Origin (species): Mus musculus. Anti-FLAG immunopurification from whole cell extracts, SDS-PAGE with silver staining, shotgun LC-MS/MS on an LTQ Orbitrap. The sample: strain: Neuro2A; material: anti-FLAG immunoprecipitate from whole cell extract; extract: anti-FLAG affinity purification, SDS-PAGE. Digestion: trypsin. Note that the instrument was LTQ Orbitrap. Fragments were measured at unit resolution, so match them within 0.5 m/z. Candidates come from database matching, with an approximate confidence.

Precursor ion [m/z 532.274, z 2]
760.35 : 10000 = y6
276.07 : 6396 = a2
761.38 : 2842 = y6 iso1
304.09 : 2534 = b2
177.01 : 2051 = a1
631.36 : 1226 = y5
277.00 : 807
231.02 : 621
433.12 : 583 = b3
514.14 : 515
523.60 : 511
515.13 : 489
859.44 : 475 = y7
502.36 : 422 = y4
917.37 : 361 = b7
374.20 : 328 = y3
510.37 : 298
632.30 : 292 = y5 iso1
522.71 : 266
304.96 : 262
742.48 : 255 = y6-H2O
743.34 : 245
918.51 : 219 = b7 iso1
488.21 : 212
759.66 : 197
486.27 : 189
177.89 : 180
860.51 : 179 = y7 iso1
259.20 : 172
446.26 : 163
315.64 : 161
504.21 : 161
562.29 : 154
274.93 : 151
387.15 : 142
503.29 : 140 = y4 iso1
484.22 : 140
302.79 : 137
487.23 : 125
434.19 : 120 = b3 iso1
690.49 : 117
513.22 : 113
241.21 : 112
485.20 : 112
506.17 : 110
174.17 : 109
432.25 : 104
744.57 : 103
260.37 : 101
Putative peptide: [+57.0215]-FVEEQNLK, probability 0.85
Chemical formula: C47H74N12O16 | Monoisotopic mass: 1062.5346 Da | Intensity explained: 80% | Cleavages seen: 6 of 7 | Species: Mus musculus